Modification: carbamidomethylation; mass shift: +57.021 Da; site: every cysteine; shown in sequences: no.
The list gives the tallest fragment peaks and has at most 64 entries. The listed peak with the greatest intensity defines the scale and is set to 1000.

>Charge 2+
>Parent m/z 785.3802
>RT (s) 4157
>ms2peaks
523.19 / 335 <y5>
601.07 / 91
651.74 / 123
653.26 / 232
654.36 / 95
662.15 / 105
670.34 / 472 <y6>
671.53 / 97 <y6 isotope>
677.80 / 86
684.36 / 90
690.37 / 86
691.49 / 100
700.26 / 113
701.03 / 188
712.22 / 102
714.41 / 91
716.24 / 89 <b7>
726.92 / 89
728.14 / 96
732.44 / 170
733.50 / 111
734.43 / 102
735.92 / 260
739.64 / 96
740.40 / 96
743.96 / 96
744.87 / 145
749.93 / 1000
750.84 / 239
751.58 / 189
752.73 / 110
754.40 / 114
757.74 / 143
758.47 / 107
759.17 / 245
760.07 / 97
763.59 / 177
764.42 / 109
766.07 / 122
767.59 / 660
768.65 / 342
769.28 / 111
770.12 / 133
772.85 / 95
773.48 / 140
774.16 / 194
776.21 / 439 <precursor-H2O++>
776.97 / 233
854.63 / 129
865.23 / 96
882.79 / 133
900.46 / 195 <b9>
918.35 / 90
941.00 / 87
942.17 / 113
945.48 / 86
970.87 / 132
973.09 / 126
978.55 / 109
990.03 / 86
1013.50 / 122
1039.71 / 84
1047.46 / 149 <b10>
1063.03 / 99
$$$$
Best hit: VALDSDDALFGGFSR
Confidence in the match: high, 90%
Other candidates: nothing close
Chemical formula: C69H104N18O24
Precursor mass error: -0.8 ppm
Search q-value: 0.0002
Precursor neutral mass: 1568.746 Da
Order not fixed by the main ion series: V1-D7, A8-L9, G11-R15

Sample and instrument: The digesting enzyme was trypsin. Fragment ions were generated by CID. Fragments were measured at unit resolution, so match them within 0.5 m/z.